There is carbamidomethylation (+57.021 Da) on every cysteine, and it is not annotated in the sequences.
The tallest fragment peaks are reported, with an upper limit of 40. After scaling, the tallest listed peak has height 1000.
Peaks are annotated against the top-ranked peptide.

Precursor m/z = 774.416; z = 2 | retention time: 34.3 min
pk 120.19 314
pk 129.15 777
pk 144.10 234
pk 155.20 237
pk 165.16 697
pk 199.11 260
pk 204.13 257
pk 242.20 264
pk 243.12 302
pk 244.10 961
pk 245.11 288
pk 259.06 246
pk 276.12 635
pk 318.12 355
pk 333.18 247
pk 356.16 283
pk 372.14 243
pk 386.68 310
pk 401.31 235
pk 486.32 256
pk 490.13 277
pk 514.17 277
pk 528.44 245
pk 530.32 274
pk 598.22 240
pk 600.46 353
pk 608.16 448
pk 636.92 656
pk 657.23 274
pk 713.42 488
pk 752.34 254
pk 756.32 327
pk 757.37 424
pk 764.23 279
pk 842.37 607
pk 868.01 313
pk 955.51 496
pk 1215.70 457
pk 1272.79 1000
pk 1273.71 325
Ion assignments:
| m/z | ion |
|---|---|
| 129.15 | y1-H2O |
| 244.10 | y2 |
| 259.06 | b2-NH3 |
| 276.12 | b2 |
| 333.18 | b3 |
| 486.32 | y4 |
| 600.46 | y5 |
| 636.92 | y11++ |
| 713.42 | y6 |
| 842.37 | y7 |
| 955.51 | y8 |
| 1215.70 | y10 |
| 1272.79 | y11 |
| 1273.71 | y11 isotope |
ID: FQGPYLEINKNPK
Probability correct: 99%
Mods: none; Calculated monoisotopic mass: 1546.8144 Da; Matched intensity: 49%; Backbone bonds with an ion: 8 of 12; Precursor neutral mass: 1546.817 Da; Cleavage: one end was not made by the enzyme; Stretches of unproven order: F1-Q2, P4-Y5, K10-N11, P12-K13

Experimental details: The sample analysed here came from Sus scrofa domesticus. The study asks which proteins in seminal plasma extracellular vesicles relate to sperm motility in boars. Eight Duroc boars were split into high and low sperm motility groups (four each), and vesicle proteomes were compared by label-free LC-MS/MS alongside whole-transcriptome sequencing. The sample: strain: Duroc; material: seminal plasma extracellular vesicles; method: nano-LC C18, Orbitrap Fusion Lumos, positive mode, data-dependent acquisition. Protease used: trypsin. Fragmented using HCD. Fragment m/z values are accurate only to about 0.5.